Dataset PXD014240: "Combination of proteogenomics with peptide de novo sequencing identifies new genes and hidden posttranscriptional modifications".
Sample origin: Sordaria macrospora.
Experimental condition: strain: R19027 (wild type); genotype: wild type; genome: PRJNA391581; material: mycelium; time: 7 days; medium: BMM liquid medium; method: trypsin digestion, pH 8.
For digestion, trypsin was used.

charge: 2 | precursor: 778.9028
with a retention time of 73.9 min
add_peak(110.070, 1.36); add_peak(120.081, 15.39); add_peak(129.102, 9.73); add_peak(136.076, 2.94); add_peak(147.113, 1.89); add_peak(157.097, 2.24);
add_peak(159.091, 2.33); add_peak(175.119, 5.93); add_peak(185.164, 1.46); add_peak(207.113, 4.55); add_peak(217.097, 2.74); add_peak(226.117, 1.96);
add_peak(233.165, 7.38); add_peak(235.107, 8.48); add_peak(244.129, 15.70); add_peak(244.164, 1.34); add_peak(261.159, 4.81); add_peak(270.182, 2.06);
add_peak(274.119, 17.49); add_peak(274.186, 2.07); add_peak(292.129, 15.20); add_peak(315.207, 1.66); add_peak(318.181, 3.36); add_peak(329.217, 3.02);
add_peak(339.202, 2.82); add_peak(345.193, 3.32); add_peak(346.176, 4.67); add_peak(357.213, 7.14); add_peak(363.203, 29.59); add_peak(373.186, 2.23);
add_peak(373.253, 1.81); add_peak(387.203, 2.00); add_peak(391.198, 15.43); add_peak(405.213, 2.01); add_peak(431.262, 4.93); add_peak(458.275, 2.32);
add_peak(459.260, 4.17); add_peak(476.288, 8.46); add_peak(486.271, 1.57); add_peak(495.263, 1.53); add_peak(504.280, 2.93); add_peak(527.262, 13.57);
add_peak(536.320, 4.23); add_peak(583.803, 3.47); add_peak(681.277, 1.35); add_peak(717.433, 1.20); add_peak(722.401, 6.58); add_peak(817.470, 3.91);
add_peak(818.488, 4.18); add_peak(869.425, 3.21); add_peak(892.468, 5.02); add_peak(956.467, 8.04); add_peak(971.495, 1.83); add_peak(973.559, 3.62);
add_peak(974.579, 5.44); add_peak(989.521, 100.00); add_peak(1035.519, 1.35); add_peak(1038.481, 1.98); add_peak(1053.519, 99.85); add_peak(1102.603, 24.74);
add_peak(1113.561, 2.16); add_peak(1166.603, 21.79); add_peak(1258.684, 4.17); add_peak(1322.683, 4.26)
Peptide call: FSGVLPSM(+15.99)WYVVR, 99%
Modifications: oxidation on M8 | Mass error: +3.4 ppm | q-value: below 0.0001 | Taxon: Sordaria macrospora | Order not shown by the fragments: F1-S2
Fragment annotation: 175.119 y1, 274.186 y2, 373.253 y3, 536.320 y4, 722.401 y5, 869.425 y6, 956.467 y7, 1053.519 y8, 527.262 y8 2+, 1166.603 y9, 583.803 y9 2+, 1322.683 y11, 235.107 b2, 292.129 b3, 391.198 b4, 504.280 b5, 892.468 y7-CH4SO, 989.521 y8-CH4SO, 1035.519 y8-H2O, 495.263 y8-CH4SO 2+, 1102.603 y9-CH4SO, 217.097 b2-H2O, 274.119 b3-H2O, 373.186 b4-H2O, 486.271 b5-H2O, 207.113 a2, 363.203 a4, 476.288 a5, 129.102 internal GV-CO, 157.097 internal GV, 226.117 internal SGV-H2O, 244.129 internal SGV, 270.182 internal GVL, 357.213 internal SGVL, 120.081 immonium F, 136.076 immonium Y, 159.091 immonium W